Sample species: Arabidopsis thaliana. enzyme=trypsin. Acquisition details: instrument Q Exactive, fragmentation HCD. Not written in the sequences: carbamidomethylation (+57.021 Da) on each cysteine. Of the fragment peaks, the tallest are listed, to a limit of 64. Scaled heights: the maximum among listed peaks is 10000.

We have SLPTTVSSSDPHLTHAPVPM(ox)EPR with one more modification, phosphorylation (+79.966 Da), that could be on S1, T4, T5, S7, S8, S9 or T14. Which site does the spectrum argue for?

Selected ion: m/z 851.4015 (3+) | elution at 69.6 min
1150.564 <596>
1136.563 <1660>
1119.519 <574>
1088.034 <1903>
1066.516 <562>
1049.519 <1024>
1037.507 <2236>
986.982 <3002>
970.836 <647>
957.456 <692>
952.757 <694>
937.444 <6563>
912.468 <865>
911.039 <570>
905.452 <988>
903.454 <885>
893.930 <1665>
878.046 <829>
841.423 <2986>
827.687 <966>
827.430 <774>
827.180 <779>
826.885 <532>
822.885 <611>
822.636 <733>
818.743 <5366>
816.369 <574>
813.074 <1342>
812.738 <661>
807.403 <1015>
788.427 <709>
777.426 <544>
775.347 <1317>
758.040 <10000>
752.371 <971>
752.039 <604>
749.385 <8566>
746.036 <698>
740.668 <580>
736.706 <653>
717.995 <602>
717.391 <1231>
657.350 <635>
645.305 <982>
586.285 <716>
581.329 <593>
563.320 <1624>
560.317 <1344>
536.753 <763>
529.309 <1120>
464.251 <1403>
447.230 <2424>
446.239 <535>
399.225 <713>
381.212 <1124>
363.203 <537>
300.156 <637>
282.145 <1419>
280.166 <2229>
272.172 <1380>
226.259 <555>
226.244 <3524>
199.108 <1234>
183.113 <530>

For y20²⁺ at 1088.034 and y21²⁺ at 1136.563, S1 gives a match and placement on T4 gives none. ion(s): y19²⁺ at 1037.507, y20²⁺ at 1088.034 and y21²⁺ at 1136.563 | fits: S1 | does not fit: T5. On the basis of y17²⁺ at 937.444, y18²⁺ at 986.982 and y19²⁺ at 1037.507, the site that fits is S1, not S7. Assigned site S1: S(ph)LPTTVSSSDPHLTHAPVPM(ox)EPR.

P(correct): 99%
Peaks accounted for:
183.113: b2-H3PO4
199.108: int(PT)
272.172: y2
280.166: b3-H3PO4
282.145: int(PTT-H2O)
300.156: int(PTT)
381.212: b4-H3PO4
399.225: int(PTTV)
581.329: b6-H3PO4
645.305: y5
657.350: int(PHLTHA)
717.391: y13-CH4SO²⁺
749.385: y13²⁺
758.040: y21³⁺
777.426: y7-CH4SO
807.403: b16-H3PO4²⁺
818.743: parent-H3PO4³⁺
841.423: y7
893.930: y16²⁺
905.452: b18-H3PO4²⁺
912.468: y8
937.444: y17²⁺
957.456: b10-H3PO4
986.982: y18²⁺
1037.507: y19²⁺
1049.519: y9
1088.034: y20²⁺
1136.563: y21²⁺
1150.564: y10